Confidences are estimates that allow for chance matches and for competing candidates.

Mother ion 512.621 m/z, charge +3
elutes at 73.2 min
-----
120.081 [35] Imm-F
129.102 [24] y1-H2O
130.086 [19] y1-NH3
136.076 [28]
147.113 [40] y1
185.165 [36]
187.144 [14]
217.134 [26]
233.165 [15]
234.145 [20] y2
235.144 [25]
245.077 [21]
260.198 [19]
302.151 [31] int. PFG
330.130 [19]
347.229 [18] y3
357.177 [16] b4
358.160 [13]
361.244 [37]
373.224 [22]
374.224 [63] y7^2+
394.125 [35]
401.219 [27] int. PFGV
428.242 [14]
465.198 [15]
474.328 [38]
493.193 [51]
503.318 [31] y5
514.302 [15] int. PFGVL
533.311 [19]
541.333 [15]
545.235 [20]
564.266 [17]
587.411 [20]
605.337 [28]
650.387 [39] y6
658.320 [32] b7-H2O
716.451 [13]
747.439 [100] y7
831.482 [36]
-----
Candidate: IGADFATIPFGVLSK (confident)
Elemental formula: C73H114N16O20
Monoisotopic mass: 1534.8395 Da
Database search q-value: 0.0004
From protein: Probable transaldolase (fsa, A0A857DM02)
Location: 177-191
Species: Dehalobacter restrictus
Precursor neutral mass: 1534.841 Da
Residues whose order the peaks leave open: I1-D4, F5-I8, G11-V12

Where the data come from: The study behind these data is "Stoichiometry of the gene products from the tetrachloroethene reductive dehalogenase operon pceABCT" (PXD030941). The material is from Dehalobacter restrictus. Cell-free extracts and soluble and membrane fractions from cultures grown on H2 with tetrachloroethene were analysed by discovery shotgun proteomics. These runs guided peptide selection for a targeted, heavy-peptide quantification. Digestion was done with trypsin. Peptides were fragmented with HCD and the spectra were recorded on Orbitrap Exploris 480.